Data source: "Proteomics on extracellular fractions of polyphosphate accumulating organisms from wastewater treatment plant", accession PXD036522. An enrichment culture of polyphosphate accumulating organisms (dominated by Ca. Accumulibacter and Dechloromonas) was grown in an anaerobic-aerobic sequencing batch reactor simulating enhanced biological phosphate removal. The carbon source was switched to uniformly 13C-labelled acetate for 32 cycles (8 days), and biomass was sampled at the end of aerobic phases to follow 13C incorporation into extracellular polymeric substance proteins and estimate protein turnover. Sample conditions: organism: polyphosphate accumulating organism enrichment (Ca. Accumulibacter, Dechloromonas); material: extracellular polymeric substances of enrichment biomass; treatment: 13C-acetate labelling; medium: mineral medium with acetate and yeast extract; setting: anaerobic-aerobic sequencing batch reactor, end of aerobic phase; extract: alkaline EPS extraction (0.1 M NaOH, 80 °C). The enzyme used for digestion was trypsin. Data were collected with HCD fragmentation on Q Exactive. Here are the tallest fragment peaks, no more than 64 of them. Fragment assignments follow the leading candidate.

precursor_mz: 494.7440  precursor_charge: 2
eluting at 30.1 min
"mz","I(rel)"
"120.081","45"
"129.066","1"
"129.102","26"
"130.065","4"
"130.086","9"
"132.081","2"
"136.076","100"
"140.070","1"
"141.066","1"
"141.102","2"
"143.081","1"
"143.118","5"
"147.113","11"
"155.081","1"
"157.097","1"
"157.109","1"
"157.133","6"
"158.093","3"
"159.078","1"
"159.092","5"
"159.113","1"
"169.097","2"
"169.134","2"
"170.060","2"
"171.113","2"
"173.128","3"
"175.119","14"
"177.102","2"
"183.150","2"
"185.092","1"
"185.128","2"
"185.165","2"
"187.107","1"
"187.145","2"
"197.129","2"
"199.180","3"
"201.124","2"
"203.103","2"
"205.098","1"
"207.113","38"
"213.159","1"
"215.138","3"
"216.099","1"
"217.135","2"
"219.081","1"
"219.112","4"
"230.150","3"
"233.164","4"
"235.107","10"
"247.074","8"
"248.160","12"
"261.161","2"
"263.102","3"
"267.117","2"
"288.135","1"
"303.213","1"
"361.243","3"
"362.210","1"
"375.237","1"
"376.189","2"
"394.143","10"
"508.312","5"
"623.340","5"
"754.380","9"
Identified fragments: 136.076 is imm(Y), 120.081 is imm(F), 207.113 is a(2), 129.102 is y(1)-H2O, 248.160 is y(2), 147.113 is y(1), 394.143 is internal MDF, 235.107 is b(2), 130.086 is y(1)-NH3, 754.380 is y(6), 247.074 is internal MD, 508.312 is y(4), 623.340 is y(5), 233.164 is internal FL-CO, 215.138 is internal LT, 263.102 is internal DF, 230.150 is y(2)-H2O, 361.243 is y(3), 197.129 is internal LT-H2O, 261.161 is internal FL, 187.145 is internal LT-CO, 376.189 is internal DFL, 219.081 is internal MD-CO
Hits:
  AYMDFLTK - 99%
Elemental formula: C46H69N9O13S | Calculated monoisotopic mass: 987.4736 Da | Intensity explained: 76% | Backbone bonds with an ion: 6 of 7 | Measured neutral mass: 987.473 Da | Residues whose order the peaks leave open: A1-Y2